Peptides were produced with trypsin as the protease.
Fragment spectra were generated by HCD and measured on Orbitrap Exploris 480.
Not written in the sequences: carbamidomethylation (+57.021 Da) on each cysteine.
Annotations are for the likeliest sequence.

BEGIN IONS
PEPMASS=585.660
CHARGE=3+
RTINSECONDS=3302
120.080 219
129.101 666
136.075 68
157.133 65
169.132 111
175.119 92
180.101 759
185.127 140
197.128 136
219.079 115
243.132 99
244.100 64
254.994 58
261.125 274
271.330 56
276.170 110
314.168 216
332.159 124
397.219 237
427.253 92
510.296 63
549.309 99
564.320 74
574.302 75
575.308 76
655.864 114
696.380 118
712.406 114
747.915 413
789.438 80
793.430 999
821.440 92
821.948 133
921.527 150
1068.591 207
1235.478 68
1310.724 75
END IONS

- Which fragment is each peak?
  [(175.119, "y1+ +R"), (549.309, "y4+ +IFN"), (696.380, "y5+ +F"), (793.430, "y6+ +P"), (397.219, "y6++"), (921.527, "y7+ +K"), (1068.591, "y8+ +F"), (1310.724, "y10+ +EL"), (655.864, "y10++"), (712.406, "y11++ +L"), (747.915, "y12++ +A"), (821.440, "y13++ +M[Oxidation]"), (261.125, "b2+ +LM[Oxidation]"), (332.159, "b3+ +A"), (789.438, "y13-CH4SO++"), (197.128, "b2-CH4SO+"), (157.133, "internal-AL-CO"), (185.127, "internal-AL"), (219.079, "internal-M[Oxidation]A"), (243.132, "internal-LE"), (276.170, "internal-FK"), (314.168, "internal-ALE"), (427.253, "internal-ALEL"), (120.080, "F immonium"), (821.948, "y13++ 13C")]

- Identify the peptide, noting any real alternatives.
  LM[Oxidation]ALELFKPFIFNR - confident, 99%

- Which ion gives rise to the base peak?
  The m/z 793.430 peak is y6+, meaning the last 6 residues (PFIFNR), charge 1+.